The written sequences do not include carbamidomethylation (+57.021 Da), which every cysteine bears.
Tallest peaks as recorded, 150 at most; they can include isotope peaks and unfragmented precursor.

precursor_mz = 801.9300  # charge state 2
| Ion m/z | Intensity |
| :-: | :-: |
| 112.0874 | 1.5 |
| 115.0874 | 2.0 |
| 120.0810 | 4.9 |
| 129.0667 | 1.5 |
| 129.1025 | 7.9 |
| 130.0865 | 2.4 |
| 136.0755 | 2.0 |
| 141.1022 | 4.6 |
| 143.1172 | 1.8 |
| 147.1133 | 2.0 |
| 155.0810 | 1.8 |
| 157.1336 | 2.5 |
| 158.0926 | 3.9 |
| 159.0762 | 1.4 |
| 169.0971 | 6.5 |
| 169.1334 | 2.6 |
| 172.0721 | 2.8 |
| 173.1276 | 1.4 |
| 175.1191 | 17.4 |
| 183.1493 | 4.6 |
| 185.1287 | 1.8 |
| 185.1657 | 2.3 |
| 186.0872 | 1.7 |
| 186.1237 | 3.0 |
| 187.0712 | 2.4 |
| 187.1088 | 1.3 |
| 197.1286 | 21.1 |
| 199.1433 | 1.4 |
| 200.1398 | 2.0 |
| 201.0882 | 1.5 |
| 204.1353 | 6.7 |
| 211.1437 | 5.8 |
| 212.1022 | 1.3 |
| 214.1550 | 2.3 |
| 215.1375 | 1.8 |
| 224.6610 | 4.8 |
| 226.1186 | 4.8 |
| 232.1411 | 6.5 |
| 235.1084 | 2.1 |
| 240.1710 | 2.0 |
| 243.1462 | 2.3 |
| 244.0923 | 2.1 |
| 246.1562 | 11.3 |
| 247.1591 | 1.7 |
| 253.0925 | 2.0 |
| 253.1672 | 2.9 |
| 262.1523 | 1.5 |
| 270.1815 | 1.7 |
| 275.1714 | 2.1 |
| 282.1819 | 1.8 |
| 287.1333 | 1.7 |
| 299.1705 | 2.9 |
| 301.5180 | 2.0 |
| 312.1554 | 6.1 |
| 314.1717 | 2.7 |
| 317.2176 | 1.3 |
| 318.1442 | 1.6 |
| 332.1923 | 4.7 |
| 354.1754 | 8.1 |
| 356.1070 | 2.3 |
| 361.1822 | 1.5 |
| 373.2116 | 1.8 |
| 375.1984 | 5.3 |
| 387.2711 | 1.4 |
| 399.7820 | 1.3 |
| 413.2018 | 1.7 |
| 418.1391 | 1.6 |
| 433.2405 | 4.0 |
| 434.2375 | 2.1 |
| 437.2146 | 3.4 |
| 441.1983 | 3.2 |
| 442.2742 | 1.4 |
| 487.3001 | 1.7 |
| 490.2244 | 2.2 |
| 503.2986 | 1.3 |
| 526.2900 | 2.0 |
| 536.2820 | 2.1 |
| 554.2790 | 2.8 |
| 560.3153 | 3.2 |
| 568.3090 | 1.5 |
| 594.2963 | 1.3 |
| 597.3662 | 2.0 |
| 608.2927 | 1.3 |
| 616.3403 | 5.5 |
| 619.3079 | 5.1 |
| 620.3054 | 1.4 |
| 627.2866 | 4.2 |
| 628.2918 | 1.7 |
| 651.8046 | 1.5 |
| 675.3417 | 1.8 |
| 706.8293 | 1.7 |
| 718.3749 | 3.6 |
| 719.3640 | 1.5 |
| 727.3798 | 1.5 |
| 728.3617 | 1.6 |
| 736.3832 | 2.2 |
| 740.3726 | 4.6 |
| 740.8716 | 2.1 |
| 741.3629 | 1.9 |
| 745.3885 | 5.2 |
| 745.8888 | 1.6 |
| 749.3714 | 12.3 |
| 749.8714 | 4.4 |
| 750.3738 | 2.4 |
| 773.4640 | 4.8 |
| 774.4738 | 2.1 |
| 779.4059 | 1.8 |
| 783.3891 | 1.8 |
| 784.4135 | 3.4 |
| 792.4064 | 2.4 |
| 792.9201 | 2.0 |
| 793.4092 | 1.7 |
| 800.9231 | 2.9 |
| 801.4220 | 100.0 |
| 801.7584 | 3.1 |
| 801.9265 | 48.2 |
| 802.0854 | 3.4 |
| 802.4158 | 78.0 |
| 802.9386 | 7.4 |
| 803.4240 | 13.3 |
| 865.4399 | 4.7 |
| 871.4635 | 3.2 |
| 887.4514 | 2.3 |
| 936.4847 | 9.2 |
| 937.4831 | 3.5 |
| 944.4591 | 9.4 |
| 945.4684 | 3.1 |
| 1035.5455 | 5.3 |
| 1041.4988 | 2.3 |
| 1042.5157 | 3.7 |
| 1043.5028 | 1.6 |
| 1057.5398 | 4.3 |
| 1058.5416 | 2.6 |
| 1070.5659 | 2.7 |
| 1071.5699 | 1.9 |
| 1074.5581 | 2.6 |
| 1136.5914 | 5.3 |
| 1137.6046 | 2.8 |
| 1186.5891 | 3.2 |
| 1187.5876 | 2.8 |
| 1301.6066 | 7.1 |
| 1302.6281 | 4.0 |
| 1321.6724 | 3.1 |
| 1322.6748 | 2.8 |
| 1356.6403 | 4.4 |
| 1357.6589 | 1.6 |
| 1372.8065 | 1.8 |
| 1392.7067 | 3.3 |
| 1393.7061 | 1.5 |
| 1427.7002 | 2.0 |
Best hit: IPAGQTVAFVGETGAGK, 99%
Mods: none; Formula: C71H115N19O23; Matched intensity: 25%; Backbone bonds with an ion: 14 of 16; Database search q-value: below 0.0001; Protein: ABC transporter ATP-binding protein/permease (OGH68_12480, A0ABY6I5E4); Organism: Streptomyces peucetius; Neutral mass: 1601.845 Da
What each peak is:
ion	m/z
immonium F	120.08
y1-18	129.10
y1-17	130.09
y1	147.11
a2	183.15
GAG internal	186.09
y2-18	186.12
y2-17	187.11
y2	204.14
b2	211.14
PAG internal	226.12
y3	275.17
b3	282.18
GQT internal	287.13
y4	332.19
PAGQ internal	354.18
y5	433.24
b6	568.31
y7	619.31
y7 13C	620.31
y8	718.37
y16-18(2+)	736.38
y16(2+)	745.39
y16(2+) 13C	745.89
precursor-18(2+)	792.92
precursor(2+)	801.93
y9	865.44
y10	936.48
y10 13C	937.48
y11	1035.55
y12	1136.59
y12 13C	1137.60
y14	1321.67
y14 13C	1322.67
y15	1392.71
y15 13C	1393.71

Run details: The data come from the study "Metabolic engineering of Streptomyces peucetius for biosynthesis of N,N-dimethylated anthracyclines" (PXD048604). The analysed material came from Streptomyces peucetius subsp. caesius. Proteolysis: trypsin. Precursors were fragmented using HCD; instrument: Q Exactive HF.